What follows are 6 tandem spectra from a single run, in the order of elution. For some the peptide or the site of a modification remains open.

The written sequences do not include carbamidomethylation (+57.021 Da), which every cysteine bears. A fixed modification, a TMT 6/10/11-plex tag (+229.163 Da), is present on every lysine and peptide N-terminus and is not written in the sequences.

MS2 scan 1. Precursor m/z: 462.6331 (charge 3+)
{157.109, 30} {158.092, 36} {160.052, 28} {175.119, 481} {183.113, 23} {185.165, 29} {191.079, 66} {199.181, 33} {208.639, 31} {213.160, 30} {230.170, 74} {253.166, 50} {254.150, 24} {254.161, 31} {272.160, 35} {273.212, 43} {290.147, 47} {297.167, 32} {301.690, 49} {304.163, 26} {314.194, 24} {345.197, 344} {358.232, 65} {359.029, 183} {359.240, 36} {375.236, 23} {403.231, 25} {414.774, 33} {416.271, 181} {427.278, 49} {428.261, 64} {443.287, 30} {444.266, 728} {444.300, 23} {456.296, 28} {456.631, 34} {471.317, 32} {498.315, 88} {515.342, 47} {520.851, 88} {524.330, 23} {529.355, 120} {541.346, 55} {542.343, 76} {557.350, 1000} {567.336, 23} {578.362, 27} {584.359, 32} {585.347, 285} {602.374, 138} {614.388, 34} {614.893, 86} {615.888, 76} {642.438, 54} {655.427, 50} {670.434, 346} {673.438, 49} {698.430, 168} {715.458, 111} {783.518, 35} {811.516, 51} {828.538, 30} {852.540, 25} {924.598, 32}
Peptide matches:
1) DVLILSALRR isolated at M+1 | 99%
Backbone bonds with an ion: 8 of 9 | Protein's organism: Homo sapiens | Neutral mass: 1384.877 Da (M+1 peak) | Order taken from the database: L8-R9
Peak identities:
{157.109, 30}(y(1)-18) {158.092, 36}(y(1)-17) {160.052, 28}(?) {175.119, 481}(y(1)) {183.113, 23}(?) {185.165, 29}(int. VL-28) {191.079, 66}(?) {199.181, 33}(?) {208.639, 31}(?) {213.160, 30}(int. VL) {230.170, 74}(whole tag) {253.166, 50}(?) {254.150, 24}(int. LSA-18) {254.161, 31}(?) {272.160, 35}(int. LSA) {273.212, 43}(?) {290.147, 47}(?) {297.167, 32}(?) {301.690, 49}(y(5)^2) {304.163, 26}(?) {314.194, 24}(y(2)-17) {345.197, 344}(b(1)) {358.232, 65}(y(6)^2) {359.029, 183}(?) {359.240, 36}(?) {375.236, 23}(?) {403.231, 25}(?) {414.774, 33}(y(7)^2) {416.271, 181}(a(2)) {427.278, 49}(y(3)-17) {428.261, 64}(int. SALR) {443.287, 30}(?) {444.266, 728}(b(2)) {444.300, 23}(y(3)) {456.296, 28}(p-18^3) {456.631, 34}(p-18^3 M+1) {471.317, 32}(y(8)^2) {498.315, 88}(y(4)-17) {515.342, 47}(y(4)) {520.851, 88}(y(9)^2) {524.330, 23}(?) {529.355, 120}(a(3)) {541.346, 55}(?) {542.343, 76}(?) {557.350, 1000}(b(3)) {567.336, 23}(?) {578.362, 27}(?) {584.359, 32}(y(5)-18) {585.347, 285}(y(5)-17) {602.374, 138}(y(5)) {614.388, 34}(?) {614.893, 86}(?) {615.888, 76}(?) {642.438, 54}(a(4)) {655.427, 50}(?) {670.434, 346}(b(4)) {673.438, 49}(?) {698.430, 168}(y(6)-17) {715.458, 111}(y(6)) {783.518, 35}(b(5)) {811.516, 51}(y(7)-17) {828.538, 30}(y(7)) {852.540, 25}(b(6)-18) {924.598, 32}(y(8)-17)

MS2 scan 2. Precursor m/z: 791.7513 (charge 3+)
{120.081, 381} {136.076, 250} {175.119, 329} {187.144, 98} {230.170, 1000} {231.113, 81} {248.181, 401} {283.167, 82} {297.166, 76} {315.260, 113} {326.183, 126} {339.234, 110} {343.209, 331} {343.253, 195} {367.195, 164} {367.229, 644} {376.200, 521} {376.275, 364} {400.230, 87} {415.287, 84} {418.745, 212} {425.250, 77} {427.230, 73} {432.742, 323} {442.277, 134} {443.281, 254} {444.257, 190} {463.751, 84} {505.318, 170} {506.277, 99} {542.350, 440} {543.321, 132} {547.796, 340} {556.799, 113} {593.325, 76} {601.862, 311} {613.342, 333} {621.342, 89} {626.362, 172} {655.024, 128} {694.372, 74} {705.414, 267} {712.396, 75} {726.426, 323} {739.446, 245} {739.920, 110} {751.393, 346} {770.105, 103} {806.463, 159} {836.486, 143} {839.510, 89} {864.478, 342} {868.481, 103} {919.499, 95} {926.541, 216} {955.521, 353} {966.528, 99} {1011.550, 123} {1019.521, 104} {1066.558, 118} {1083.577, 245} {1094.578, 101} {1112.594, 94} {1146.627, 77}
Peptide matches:
1) HPETGLFTLQSELM[Oxidation]VTPAR isolated at M+1 | 85%
2) HPETGLFTLQ[Deamidated]SELM[Oxidation]VTPAR | 15%
Either deamidation, or the instrument picked a heavier isotope.
Backbone bonds with an ion: 13 of 18 | Protein's organism: Homo sapiens | Neutral mass: 2372.232 Da (M+1 peak) | Order taken from the database: P2-E3, S11-M14, P17-A18
Peak identities, taking the likeliest candidate:
{120.081, 381}(immonium F) {136.076, 250}(?) {175.119, 329}(y(1)) {187.144, 98}(?) {230.170, 1000}(whole tag) {231.113, 81}(?) {248.181, 401}(?) {283.167, 82}(?) {297.166, 76}(b(3)^2) {315.260, 113}(?) {326.183, 126}(y(3)-17) {339.234, 110}(a(1)) {343.209, 331}(y(3)) {343.253, 195}(?) {367.195, 164}(b(5)-18^2) {367.229, 644}(b(1)) {376.200, 521}(b(5)^2) {376.275, 364}(?) {400.230, 87}(?) {415.287, 84}(?) {418.745, 212}(?) {425.250, 77}(?) {427.230, 73}(y(4)-17) {432.742, 323}(b(6)^2) {442.277, 134}(?) {443.281, 254}(?) {444.257, 190}(y(4)) {463.751, 84}(?) {505.318, 170}(?) {506.277, 99}(b(7)^2) {542.350, 440}(?) {543.321, 132}(y(5)) {547.796, 340}(b(8)-18^2) {556.799, 113}(b(8)^2) {593.325, 76}(b(3)) {601.862, 311}(?) {613.342, 333}(b(9)^2) {621.342, 89}(?) {626.362, 172}(y(6)-64) {655.024, 128}(?) {694.372, 74}(b(4)) {705.414, 267}(?) {712.396, 75}(?) {726.426, 323}(?) {739.446, 245}(y(7)-64) {739.920, 110}(?) {751.393, 346}(b(5)) {770.105, 103}(?) {806.463, 159}(?) {836.486, 143}(a(6)) {839.510, 89}(?) {864.478, 342}(b(6)) {868.481, 103}(?) {919.499, 95}(?) {926.541, 216}(?) {955.521, 353}(y(9)-64) {966.528, 99}(?) {1011.550, 123}(b(7)) {1019.521, 104}(y(9)) {1066.558, 118}(?) {1083.577, 245}(y(10)-64) {1094.578, 101}(b(8)-18) {1112.594, 94}(b(8)) {1146.627, 77}(?)

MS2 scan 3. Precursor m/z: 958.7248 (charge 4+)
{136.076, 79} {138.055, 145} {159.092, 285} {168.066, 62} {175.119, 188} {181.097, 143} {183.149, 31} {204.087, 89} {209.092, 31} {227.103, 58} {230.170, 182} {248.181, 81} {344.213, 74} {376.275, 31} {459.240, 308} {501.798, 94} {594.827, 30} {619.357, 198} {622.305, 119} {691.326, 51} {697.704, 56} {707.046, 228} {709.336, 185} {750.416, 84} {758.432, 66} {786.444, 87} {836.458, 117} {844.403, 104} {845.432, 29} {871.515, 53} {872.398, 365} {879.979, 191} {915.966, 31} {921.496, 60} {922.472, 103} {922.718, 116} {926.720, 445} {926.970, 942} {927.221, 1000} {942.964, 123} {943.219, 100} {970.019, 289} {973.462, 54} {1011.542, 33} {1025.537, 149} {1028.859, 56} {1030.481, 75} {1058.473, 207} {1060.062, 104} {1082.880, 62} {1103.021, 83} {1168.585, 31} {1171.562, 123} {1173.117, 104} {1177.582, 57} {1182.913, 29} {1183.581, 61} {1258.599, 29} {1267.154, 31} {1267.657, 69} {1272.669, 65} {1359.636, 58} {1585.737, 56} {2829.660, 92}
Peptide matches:
1) NDYSYWLSTPEPMPMSMAPITGENIRPFISR isolated at M+2 | 99%
Backbone bonds with an ion: 15 of 30 | Protein's organism: Homo sapiens | Neutral mass: 3830.870 Da (M+2 peak) | Order taken from the database: P10-E11, P12-A18, P19-T21, G22-E23, N24-R26, P27-S30
Peak identities:
{136.076, 79}(immonium Y) {138.055, 145}(?) {159.092, 285}(immonium W) {168.066, 62}(?) {175.119, 188}(y(1)) {181.097, 143}(?) {183.149, 31}(?) {204.087, 89}(?) {209.092, 31}(?) {227.103, 58}(?) {230.170, 182}(whole tag) {248.181, 81}(?) {344.213, 74}(b(1)) {376.275, 31}(?) {459.240, 308}(b(2)) {501.798, 94}(y(8)^2) {594.827, 30}(y(10)^2) {619.357, 198}(y(5)) {622.305, 119}(b(3)) {691.326, 51}(b(4)-18) {697.704, 56}(?) {707.046, 228}(?) {709.336, 185}(b(4)) {750.416, 84}(y(13)^2) {758.432, 66}(y(6)-17) {786.444, 87}(?) {836.458, 117}(?) {844.403, 104}(a(5)) {845.432, 29}(?) {871.515, 53}(y(7)-17) {872.398, 365}(b(5)) {879.979, 191}(?) {915.966, 31}(?) {921.496, 60}(?) {922.472, 103}(?) {922.718, 116}(?) {926.720, 445}(?) {926.970, 942}(?) {927.221, 1000}(?) {942.964, 123}(?) {943.219, 100}(?) {970.019, 289}(?) {973.462, 54}(?) {1011.542, 33}(?) {1025.537, 149}(?) {1028.859, 56}(?) {1030.481, 75}(a(6)) {1058.473, 207}(b(6)) {1060.062, 104}(?) {1082.880, 62}(?) {1103.021, 83}(?) {1168.585, 31}(?) {1171.562, 123}(b(7)) {1173.117, 104}(?) {1177.582, 57}(?) {1182.913, 29}(?) {1183.581, 61}(?) {1258.599, 29}(b(8)) {1267.154, 31}(?) {1267.657, 69}(?) {1272.669, 65}(y(11)-17) {1359.636, 58}(b(9)) {1585.737, 56}(b(11)) {2829.660, 92}(?)

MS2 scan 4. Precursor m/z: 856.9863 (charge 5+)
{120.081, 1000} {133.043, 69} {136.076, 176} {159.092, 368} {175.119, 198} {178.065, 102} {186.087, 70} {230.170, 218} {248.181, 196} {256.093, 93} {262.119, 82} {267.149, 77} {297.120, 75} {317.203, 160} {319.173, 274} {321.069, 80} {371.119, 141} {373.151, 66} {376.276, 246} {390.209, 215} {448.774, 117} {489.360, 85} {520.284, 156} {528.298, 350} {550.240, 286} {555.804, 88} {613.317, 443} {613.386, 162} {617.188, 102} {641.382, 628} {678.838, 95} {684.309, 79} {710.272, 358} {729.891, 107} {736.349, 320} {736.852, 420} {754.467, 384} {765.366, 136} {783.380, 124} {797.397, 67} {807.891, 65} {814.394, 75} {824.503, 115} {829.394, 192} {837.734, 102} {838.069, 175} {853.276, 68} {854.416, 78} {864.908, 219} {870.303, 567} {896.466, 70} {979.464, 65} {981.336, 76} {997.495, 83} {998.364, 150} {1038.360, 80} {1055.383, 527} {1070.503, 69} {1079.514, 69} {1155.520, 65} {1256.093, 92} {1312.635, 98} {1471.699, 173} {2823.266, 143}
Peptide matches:
1) SPNIIM[Oxidation]SDADMDWAVEQAHFALFFNQGQCCCAGSR isolated at M+2 | 55%
2) SPNIIMSDADM[Oxidation]DWAVEQAHFALFFNQGQCCCAGSR isolated at M+2 | 30%
These differ only in where the modification sits.
Protein's organism: Homo sapiens | Neutral mass: 4279.895 Da (M+2 peak)
Peak identities, taking the likeliest candidate:
{120.081, 1000}(immonium F) {133.043, 69}(immonium C(cam)) {136.076, 176}(?) {159.092, 368}(immonium W) {175.119, 198}(y(1)) {178.065, 102}(?) {186.087, 70}(int. QG) {230.170, 218}(whole tag) {248.181, 196}(?) {256.093, 93}(?) {262.119, 82}(int. FN) {267.149, 77}(?) {297.120, 75}(?) {317.203, 160}(b(1)) {319.173, 274}(y(3)) {321.069, 80}(int. CC) {371.119, 141}(?) {373.151, 66}(int. DWA) {376.276, 246}(?) {390.209, 215}(y(4)) {448.774, 117}(?) {489.360, 85}(?) {520.284, 156}(?) {528.298, 350}(b(3)) {550.240, 286}(y(5)) {555.804, 88}(?) {613.317, 443}(?) {613.386, 162}(a(4)) {617.188, 102}(?) {641.382, 628}(b(4)) {678.838, 95}(?) {684.309, 79}(?) {710.272, 358}(y(6)) {729.891, 107}(?) {736.349, 320}(?) {736.852, 420}(?) {754.467, 384}(b(5)) {765.366, 136}(?) {783.380, 124}(?) {797.397, 67}(?) {807.891, 65}(?) {814.394, 75}(?) {824.503, 115}(?) {829.394, 192}(?) {837.734, 102}(?) {838.069, 175}(?) {853.276, 68}(y(7)-17) {854.416, 78}(?) {864.908, 219}(?) {870.303, 567}(y(7)) {896.466, 70}(?) {979.464, 65}(?) {981.336, 76}(y(8)-17) {997.495, 83}(?) {998.364, 150}(y(8)) {1038.360, 80}(y(9)-17) {1055.383, 527}(y(9)) {1070.503, 69}(?) {1079.514, 69}(?) {1155.520, 65}(?) {1256.093, 92}(?) {1312.635, 98}(?) {1471.699, 173}(b(12)-64) {2823.266, 143}(?)

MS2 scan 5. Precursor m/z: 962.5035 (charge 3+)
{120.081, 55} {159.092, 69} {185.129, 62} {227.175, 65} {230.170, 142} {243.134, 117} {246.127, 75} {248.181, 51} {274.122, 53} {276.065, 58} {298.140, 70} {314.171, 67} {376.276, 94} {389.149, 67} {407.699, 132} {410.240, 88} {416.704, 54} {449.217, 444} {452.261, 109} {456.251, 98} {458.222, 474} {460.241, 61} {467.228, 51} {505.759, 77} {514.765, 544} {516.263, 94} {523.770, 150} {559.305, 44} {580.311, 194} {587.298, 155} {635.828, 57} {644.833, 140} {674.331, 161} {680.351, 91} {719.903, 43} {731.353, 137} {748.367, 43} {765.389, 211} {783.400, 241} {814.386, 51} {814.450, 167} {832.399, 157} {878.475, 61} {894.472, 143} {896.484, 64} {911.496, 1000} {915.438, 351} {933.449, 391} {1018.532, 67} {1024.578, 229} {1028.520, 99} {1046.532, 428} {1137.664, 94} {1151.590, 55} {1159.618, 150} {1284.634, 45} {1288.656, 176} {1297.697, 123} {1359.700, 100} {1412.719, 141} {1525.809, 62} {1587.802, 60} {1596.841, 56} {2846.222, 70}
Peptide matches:
1) AM[Oxidation]TEPSALIEKSSIQELFEMR isolated at M+1 | 25%
2) AM[Oxidation]TEPSALIEKSSIQ[Deamidated]ELFEMR | 25%
3) AMTEP[Oxidation]SALIEKSSIQELFEMR isolated at M+1 | 5%
Neutral mass: 2884.489 Da (M+1 peak)
Peak identities, taking the likeliest candidate:
{120.081, 55}(immonium F) {159.092, 69}(?) {185.129, 62}(?) {227.175, 65}(?) {230.170, 142}(whole tag) {243.134, 117}(?) {246.127, 75}(?) {248.181, 51}(?) {274.122, 53}(?) {276.065, 58}(?) {298.140, 70}(?) {314.171, 67}(?) {376.276, 94}(?) {389.149, 67}(?) {407.699, 132}(?) {410.240, 88}(?) {416.704, 54}(?) {449.217, 444}(?) {452.261, 109}(?) {456.251, 98}(?) {458.222, 474}(int. SIQE) {460.241, 61}(?) {467.228, 51}(?) {505.759, 77}(?) {514.765, 544}(?) {516.263, 94}(?) {523.770, 150}(?) {559.305, 44}(?) {580.311, 194}(?) {587.298, 155}(?) {635.828, 57}(?) {644.833, 140}(?) {674.331, 161}(?) {680.351, 91}(?) {719.903, 43}(?) {731.353, 137}(?) {748.367, 43}(?) {765.389, 211}(?) {783.400, 241}(?) {814.386, 51}(?) {814.450, 167}(b(11)-18^2) {832.399, 157}(?) {878.475, 61}(?) {894.472, 143}(?) {896.484, 64}(?) {911.496, 1000}(?) {915.438, 351}(b(7)-18) {933.449, 391}(b(7)) {1018.532, 67}(a(8)) {1024.578, 229}(?) {1028.520, 99}(b(8)-18) {1046.532, 428}(b(8)) {1137.664, 94}(?) {1151.590, 55}(?) {1159.618, 150}(b(9)) {1284.634, 45}(?) {1288.656, 176}(b(10)) {1297.697, 123}(?) {1359.700, 100}(?) {1412.719, 141}(?) {1525.809, 62}(?) {1587.802, 60}(?) {1596.841, 56}(y(11)) {2846.222, 70}(?)

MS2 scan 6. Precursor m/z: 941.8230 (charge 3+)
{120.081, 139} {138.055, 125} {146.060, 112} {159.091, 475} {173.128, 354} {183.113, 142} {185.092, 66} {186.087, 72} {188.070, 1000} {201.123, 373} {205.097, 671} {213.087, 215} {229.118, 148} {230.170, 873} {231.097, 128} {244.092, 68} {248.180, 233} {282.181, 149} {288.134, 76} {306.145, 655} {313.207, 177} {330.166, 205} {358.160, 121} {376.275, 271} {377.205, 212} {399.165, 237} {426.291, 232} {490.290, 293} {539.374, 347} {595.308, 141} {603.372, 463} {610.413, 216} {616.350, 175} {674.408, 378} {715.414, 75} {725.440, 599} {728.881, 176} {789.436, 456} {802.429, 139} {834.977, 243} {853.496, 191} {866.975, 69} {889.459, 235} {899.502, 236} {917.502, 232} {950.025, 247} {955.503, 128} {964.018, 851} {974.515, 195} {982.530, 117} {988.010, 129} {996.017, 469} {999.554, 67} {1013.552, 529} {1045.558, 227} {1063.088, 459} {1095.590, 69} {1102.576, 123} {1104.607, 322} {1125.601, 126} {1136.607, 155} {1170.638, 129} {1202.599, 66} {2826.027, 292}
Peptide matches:
1) M[Oxidation]LLADQGQSWKEEVVTVETW | 99%
Backbone bonds with an ion: 13 of 19 | Protein's organism: Homo sapiens | Neutral mass: 2822.447 Da | Order taken from the database: S9-K11, V15-E18
Peak identities:
{120.081, 139}(?) {138.055, 125}(?) {146.060, 112}(?) {159.091, 475}(immonium W) {173.128, 354}(?) {183.113, 142}(?) {185.092, 66}(?) {186.087, 72}(?) {188.070, 1000}(?) {201.123, 373}(?) {205.097, 671}(y(1)) {213.087, 215}(?) {229.118, 148}(?) {230.170, 873}(whole tag) {231.097, 128}(?) {244.092, 68}(?) {248.180, 233}(?) {282.181, 149}(?) {288.134, 76}(y(2)-18) {306.145, 655}(y(2)) {313.207, 177}(?) {330.166, 205}(int. TVE) {358.160, 121}(int. EEV) {376.275, 271}(?) {377.205, 212}(b(1)) {399.165, 237}(?) {426.291, 232}(b(2)-64) {490.290, 293}(b(2)) {539.374, 347}(b(3)-64) {595.308, 141}(?) {603.372, 463}(b(3)) {610.413, 216}(b(4)-64) {616.350, 175}(int. KEE) {674.408, 378}(b(4)) {715.414, 75}(int. KEEV) {725.440, 599}(b(5)-64) {728.881, 176}(?) {789.436, 456}(b(5)) {802.429, 139}(int. WKEE) {834.977, 243}(?) {853.496, 191}(b(6)-64) {866.975, 69}(b(11)^2) {889.459, 235}(?) {899.502, 236}(?) {917.502, 232}(b(6)) {950.025, 247}(?) {955.503, 128}(?) {964.018, 851}(?) {974.515, 195}(b(7)) {982.530, 117}(?) {988.010, 129}(?) {996.017, 469}(b(13)^2) {999.554, 67}(?) {1013.552, 529}(?) {1045.558, 227}(b(14)^2) {1063.088, 459}(?) {1095.590, 69}(?) {1102.576, 123}(b(8)) {1104.607, 322}(?) {1125.601, 126}(b(9)-64) {1136.607, 155}(b(16)-18^2) {1170.638, 129}(?) {1202.599, 66}(?) {2826.027, 292}(?)

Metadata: The sample was taken from Homo sapiens. The sample: material: lung tissue; clinical group: never-smoker lung adenocarcinoma without EGFR or ALK alteration; extract: tryptic peptides, high-pH reversed-phase fraction, global proteome; fraction: 23. Proteins were digested with trypsin. Data were collected with HCD fragmentation on Q Exactive.